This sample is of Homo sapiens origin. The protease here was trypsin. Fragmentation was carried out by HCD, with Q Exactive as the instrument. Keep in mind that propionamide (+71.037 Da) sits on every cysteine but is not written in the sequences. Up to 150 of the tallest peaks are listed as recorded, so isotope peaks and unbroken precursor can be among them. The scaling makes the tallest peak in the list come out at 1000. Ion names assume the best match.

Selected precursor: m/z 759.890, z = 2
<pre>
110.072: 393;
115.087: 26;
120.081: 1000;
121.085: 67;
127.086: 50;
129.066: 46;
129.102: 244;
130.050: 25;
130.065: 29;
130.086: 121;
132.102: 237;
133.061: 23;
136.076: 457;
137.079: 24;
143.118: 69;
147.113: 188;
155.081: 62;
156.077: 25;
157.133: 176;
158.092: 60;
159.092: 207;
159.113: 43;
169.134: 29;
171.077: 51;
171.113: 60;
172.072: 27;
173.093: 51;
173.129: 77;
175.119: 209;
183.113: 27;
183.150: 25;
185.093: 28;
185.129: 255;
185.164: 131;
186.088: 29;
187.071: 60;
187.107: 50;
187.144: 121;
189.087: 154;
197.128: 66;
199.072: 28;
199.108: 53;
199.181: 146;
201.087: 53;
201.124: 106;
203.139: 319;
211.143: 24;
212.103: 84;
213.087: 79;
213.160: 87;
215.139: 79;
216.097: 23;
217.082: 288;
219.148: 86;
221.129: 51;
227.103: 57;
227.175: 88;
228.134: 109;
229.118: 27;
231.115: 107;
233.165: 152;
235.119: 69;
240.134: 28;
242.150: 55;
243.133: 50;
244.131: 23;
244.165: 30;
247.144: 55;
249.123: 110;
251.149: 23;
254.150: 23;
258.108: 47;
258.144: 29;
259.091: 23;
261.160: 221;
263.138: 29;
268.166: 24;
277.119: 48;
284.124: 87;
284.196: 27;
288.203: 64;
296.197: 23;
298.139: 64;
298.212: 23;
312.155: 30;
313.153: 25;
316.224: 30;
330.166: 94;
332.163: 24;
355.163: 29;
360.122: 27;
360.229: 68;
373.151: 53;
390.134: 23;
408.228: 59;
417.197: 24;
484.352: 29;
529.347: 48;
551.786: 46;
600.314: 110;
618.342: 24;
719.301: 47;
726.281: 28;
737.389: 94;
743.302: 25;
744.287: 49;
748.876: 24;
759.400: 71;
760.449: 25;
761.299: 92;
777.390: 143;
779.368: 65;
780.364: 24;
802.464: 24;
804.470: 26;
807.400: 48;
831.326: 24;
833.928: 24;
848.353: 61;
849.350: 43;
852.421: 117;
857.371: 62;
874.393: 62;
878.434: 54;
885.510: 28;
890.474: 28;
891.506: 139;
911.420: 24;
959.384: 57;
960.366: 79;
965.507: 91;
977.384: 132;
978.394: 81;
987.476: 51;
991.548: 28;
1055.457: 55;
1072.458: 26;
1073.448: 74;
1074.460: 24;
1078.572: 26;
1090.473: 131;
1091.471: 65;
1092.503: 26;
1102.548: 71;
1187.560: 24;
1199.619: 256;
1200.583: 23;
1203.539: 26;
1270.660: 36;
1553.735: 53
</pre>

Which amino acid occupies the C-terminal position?
Leucine or isoleucine, symbol L/I.

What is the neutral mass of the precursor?
The expression (m/z − 1.00728) × 2 evaluates to 1517.765 Da.

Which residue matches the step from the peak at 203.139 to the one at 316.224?
The gap comes to 113.085. The residue that fits is leucine or isoleucine (L/I), residue mass 113.084.

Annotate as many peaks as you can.
132.102	y1+
185.129	y2-H2O+
189.087	a2+
199.072	b2-H2O+
203.139	y2+
217.082	b2+
298.212	y3-H2O+
312.155	b3-H2O+
316.224	y3+
330.166	b3+
417.197	b4+
719.301	b7+
831.326	b8-NH3+
848.353	b8+
849.350	b8+ iso1
959.384	b9-H2O+
960.366	b9-NH3+
977.384	b9+
978.394	b9+ iso1
1072.458	b10-H2O+
1073.448	b10-NH3+
1074.460	b10-NH3+ iso1
1090.473	b10+
1091.471	b10+ iso1

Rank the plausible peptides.
SELSGNMEELILAL 99%

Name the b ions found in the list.
b2, b3, b4, b7, b8, b9 and b10.